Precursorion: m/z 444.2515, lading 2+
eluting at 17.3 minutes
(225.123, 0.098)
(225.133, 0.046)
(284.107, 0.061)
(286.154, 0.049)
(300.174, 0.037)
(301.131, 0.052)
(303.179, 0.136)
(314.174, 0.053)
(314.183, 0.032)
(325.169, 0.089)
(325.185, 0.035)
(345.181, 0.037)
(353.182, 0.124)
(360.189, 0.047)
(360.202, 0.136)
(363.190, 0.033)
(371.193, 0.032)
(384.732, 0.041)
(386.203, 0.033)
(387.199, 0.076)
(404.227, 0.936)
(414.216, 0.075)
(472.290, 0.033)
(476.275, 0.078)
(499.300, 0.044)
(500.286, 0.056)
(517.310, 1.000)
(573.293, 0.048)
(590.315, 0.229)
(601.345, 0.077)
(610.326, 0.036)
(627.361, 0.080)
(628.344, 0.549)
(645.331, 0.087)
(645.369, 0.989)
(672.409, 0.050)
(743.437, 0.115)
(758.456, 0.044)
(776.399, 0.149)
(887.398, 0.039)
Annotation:
303.179,y(3)
404.227,y(4)
517.310,y(5)
645.369,y(6)
758.456,y(7)
371.193,b(3)
286.154,y(3)-17
387.199,y(4)-17
499.300,y(5)-18
500.286,y(5)-17
627.361,y(6)-18
628.344,y(6)-17
314.183,y(6)-18(2+)
225.123,b(2)-18
353.182,b(3)-18
Putative IDs:
- ELQITAGR - 99%
Calculated mass: 886.4872 Da
Precursor error: +1.4 ppm
Share of listed intensity explained: 71%
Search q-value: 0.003
Termini: one end was not made by the enzyme
Order not shown by the fragments: A6-R8

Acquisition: Proteolytic enzyme: trypsin. The mass spectrometer was timsTOF Pro.